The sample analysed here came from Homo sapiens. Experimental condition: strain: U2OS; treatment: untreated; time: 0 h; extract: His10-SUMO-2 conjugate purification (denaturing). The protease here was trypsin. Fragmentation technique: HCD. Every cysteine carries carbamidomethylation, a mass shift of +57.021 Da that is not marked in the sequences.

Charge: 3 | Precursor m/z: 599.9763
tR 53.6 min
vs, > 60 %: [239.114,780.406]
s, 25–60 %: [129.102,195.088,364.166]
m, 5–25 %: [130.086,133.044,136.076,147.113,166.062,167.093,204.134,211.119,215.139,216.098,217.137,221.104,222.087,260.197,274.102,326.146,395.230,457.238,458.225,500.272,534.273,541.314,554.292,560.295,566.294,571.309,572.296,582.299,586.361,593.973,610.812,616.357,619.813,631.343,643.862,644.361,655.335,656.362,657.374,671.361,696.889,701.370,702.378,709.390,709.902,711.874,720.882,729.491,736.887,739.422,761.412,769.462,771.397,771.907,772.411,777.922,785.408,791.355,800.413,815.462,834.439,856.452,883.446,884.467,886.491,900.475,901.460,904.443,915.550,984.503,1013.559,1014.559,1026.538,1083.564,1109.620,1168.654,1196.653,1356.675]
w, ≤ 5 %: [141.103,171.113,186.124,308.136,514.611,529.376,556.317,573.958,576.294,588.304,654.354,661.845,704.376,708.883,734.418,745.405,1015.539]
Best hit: THSADLLRLPCGICGK
Conf.: very strong
Lower-ranked matches: none
Mods: only the fixed ones
Chemical formula: C75H128N24O23S2
Monoisotopic mass: 1796.9026 Da
Intensity explained: 44%
Bond coverage: 11 of 15
Source protein: Zinc finger protein 865 (ZNF865, P0CJ78)
Protein positions: 399-414
Protein's organism: Homo sapiens
Precursor neutral mass: 1796.907 Da
Annotation:
- y1-18, 129.102
- y1-17, 130.086
- imm(C(cam)), 133.044
- y1, 147.113
- y2-18, 186.124
- y2, 204.134
- a2, 211.119
- b2-18, 221.104
- b2, 239.114
- internal SAD, 274.102
- b3-18, 308.136
- b3, 326.146
- y3, 364.166
- y5, 534.273
- y15^3, 566.294
- parent-18^3, 593.973
- y11^2, 643.862
- y11^2 M+1, 644.361
- y12^2, 701.370
- y13^2, 736.887
- y14-18^2, 771.397
- y14^2, 780.406
- y7, 791.355
- y8, 904.443